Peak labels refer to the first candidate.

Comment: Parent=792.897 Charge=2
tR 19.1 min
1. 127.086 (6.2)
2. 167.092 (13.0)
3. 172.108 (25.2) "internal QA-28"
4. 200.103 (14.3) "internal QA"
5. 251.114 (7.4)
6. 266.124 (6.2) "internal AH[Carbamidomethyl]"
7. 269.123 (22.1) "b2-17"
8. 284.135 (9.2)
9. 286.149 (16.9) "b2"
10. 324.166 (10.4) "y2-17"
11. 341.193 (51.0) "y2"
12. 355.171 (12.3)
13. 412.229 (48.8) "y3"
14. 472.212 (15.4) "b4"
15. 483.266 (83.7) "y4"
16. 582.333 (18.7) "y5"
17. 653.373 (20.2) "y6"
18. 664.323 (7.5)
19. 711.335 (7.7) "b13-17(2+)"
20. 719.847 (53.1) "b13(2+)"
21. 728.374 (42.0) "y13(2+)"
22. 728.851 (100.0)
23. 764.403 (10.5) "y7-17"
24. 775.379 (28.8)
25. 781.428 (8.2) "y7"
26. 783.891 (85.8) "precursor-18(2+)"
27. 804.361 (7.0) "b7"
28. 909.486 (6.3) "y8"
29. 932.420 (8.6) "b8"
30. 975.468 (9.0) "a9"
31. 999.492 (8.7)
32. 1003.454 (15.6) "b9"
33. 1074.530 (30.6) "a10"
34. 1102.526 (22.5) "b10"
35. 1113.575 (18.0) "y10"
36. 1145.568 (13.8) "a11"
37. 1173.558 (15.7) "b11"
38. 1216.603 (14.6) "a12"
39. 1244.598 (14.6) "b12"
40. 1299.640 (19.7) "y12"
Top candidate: ERGEGFQQAVAAH[Carbamidomethyl]K
Match confidence: good
Formula: C67H105N23O22 | Cleavages seen: 11 of 13 | Source protein: Ribose import binding protein RbsB (rbsB, P02925) | Protein positions: 165-178 | Species: Escherichia coli | Measured neutral mass: 1583.779 Da | Stretches of unproven order: G3-E4, G5-F6

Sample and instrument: organism=Escherichia coli. For digestion, trypsin was used. Fragmentation by HCD; spectra measured on Q Exactive.